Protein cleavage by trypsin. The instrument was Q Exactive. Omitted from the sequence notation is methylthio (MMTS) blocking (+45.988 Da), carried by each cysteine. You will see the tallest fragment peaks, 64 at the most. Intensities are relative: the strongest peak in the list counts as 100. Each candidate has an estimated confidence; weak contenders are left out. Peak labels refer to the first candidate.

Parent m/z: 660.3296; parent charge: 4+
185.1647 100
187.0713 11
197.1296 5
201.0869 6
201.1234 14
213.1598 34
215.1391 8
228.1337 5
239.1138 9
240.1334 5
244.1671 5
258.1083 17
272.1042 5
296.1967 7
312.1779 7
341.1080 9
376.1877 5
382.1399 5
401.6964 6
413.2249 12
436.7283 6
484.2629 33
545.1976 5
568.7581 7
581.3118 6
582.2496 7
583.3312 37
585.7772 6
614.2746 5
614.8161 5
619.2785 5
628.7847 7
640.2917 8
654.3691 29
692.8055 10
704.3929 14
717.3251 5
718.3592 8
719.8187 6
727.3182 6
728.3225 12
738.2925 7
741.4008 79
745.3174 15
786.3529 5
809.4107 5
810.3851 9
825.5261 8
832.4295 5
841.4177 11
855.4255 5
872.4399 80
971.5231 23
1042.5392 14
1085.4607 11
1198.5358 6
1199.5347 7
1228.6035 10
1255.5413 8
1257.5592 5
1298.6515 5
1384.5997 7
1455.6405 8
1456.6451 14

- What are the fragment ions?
    185.1647 a2
  187.0713 int(EG)
  197.1296 int(IT-18)
  201.0869 int(EA)
  201.1234 int(TV)
  213.1598 b2
  215.1391 int(IT)
  228.1337 int(GGL)
  239.1138 int(TH)
  258.1083 int(GEA)
  296.1967 b3-18
  312.1779 y2
  413.2249 y3
  436.7283 y8^2+
  484.2629 y4
  545.1976 int(EDHY)
  583.3312 y5
  654.3691 y6
  741.4008 y7
  841.4177 y17^2+
  872.4399 y8
  1042.5392 y10
  1228.6035 y12

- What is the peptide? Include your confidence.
    VITVEDHYPEGGLGEAVMSAVATHR, 0.99

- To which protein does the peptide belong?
  transketolase (LOC103521815, A0A1S3DPS9), residues 155 to 179.

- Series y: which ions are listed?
  y2, y3, y4, y5, y6, y7, y8, y10, y12 and y17.